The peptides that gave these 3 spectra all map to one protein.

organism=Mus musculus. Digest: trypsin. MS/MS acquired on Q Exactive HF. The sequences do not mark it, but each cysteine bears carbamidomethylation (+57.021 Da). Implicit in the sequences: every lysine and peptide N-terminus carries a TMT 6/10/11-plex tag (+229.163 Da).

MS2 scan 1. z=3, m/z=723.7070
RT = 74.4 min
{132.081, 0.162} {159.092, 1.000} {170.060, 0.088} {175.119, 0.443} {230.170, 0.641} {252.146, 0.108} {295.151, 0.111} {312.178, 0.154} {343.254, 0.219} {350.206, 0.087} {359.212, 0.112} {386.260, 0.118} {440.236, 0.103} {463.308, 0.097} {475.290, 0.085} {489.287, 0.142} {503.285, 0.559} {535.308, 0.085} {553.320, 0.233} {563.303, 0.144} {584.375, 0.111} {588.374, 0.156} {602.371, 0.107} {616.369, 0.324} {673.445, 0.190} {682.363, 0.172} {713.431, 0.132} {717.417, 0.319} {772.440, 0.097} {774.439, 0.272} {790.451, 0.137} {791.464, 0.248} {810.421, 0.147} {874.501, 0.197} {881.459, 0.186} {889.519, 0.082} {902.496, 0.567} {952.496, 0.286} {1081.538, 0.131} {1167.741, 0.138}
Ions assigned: 175.119 y1 | 312.178 y2 | 440.236 y3 | 553.320 y4 | 682.363 y5 | 810.421 y6 | 881.459 y7 | 952.496 y8 | 1081.538 y9 | 343.254 b1 | 503.285 b2 | 616.369 b3 | 717.417 b4 | 774.439 b5 | 902.496 b6 | 295.151 y2-NH3 | 535.308 y4-H2O | 475.290 a2 | 588.374 a3 | 874.501 a6 | 159.092 imm(W) | 230.170 cleaved tag
Ranked matches:
1. LCLTGQWEAAQELQHR (prob. 0.99)
Likely also present: GTTITSVLPKPALVASR (3+, m/z 723.78): 489.287 b3 | 602.371 b4 | 713.431 y7 | 790.451 b6 | 889.519 b7 | 1167.741 y9

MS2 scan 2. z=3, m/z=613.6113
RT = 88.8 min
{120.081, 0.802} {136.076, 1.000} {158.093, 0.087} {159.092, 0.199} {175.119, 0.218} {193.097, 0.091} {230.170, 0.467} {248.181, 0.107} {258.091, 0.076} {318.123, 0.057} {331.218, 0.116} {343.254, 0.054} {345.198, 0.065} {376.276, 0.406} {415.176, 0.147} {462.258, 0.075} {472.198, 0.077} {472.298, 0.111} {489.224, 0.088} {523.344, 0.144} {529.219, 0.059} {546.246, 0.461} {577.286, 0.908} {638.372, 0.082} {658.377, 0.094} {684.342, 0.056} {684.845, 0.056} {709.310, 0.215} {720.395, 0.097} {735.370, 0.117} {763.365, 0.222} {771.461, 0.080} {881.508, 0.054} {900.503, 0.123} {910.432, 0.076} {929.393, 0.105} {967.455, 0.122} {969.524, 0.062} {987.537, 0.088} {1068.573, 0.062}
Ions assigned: 175.119 y1 | 489.224 y4 | 546.246 y5 | 709.310 y6 | 929.393 y8 | 331.218 b1 | 462.258 b2 | 577.286 b3 | 763.365 b4 | 910.432 b5 | 967.455 b6 | 158.093 y1-NH3 | 318.123 y2-NH3 | 415.176 y3-NH3 | 472.198 y4-NH3 | 529.219 y5-NH3 | 735.370 a4 | 258.091 int PC | 120.081 imm(F) | 136.076 imm(Y) | 159.092 imm(W) | 230.170 cleaved tag
Ranked matches:
1. TMDWFGYYGGPCR (prob. 0.99)

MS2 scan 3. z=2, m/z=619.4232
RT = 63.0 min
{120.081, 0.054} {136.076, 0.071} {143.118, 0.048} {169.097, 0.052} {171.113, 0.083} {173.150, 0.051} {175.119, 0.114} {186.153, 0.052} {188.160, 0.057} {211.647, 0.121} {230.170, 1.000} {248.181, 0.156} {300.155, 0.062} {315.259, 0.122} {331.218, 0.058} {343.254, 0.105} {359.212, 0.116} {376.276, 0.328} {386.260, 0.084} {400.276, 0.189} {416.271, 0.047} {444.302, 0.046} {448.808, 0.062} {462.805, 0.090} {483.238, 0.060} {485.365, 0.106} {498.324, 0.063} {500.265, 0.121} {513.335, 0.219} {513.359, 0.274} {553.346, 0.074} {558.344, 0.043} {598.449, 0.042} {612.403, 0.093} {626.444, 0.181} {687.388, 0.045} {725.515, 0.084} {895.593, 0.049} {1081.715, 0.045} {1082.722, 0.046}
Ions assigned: 376.276 y1 | 513.335 y2 | 612.403 y3 | 895.593 y6 | 343.254 b1 | 400.276 b2 | 513.359 b3 | 626.444 b4 | 725.515 b5 | 315.259 a1 | 485.365 a3 | 598.449 a4 | 230.170 cleaved tag
Ranked matches:
1. IGLIVHK (prob. 0.99)

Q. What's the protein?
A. 4-hydroxy-2-oxoglutarate aldolase, mitochondrial (Hoga1, Q9DCU9).

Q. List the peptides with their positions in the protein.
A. IGLIVHK (199-205), LCLTGQWEAAQELQHR (250-265), TMDWFGYYGGPCR (285-297).

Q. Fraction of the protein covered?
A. That is 36 of 321 residues, so 11%.